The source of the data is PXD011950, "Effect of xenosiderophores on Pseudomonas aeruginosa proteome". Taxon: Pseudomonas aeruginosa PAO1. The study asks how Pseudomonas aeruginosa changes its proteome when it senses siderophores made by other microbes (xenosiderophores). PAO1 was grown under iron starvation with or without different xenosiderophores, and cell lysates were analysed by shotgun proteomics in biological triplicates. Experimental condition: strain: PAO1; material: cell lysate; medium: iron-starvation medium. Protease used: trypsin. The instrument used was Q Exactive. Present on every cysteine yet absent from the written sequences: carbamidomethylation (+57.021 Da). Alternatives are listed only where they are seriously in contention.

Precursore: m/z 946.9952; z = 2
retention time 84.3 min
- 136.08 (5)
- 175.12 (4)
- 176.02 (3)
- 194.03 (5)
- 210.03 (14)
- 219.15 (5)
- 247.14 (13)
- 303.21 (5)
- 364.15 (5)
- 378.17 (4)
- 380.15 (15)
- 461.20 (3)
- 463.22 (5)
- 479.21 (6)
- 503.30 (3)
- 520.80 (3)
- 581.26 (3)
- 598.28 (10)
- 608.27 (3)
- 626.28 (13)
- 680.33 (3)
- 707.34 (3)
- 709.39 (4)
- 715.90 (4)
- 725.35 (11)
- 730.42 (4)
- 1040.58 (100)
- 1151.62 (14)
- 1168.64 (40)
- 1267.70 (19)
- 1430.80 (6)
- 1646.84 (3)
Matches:
1. VFTDYVQPNVQVAEKR (confident)
Calculated monoisotopic mass: 1891.9792 Da; Backbone bonds with an ion: 9 of 15; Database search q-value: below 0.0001; Protein: Methionine ABC transporter substrate-binding protein (PA3931, Q9HX85); Location: 55-70; Protein's organism: Pseudomonas aeruginosa; Residues the ladder does not order: V1-F2, T3-D4, P8-V10, Q11-V12, A13-E14
Fragment ions: 136.08 = imm Y; 175.12 = y_1+; 219.15 = a_2+; 247.14 = b_2+; 303.21 = y_2+; 364.15 = int(FTD); 378.17 = int(DYV); 380.15 = int(TDY); 463.22 = b_4+; 479.21 = int(TDYV); 503.30 = y_4+; 520.80 = y_9++; 598.28 = a_5+; 608.27 = b_5-H2O+; 626.28 = b_5+; 707.34 = b_6-H2O+; 715.90 = y_12++; 725.35 = b_6+; 730.42 = y_6+; 1040.58 = y_9+; 1151.62 = y_10-NH3+; 1168.64 = y_10+; 1267.70 = y_11+; 1430.80 = y_12+; 1646.84 = y_14+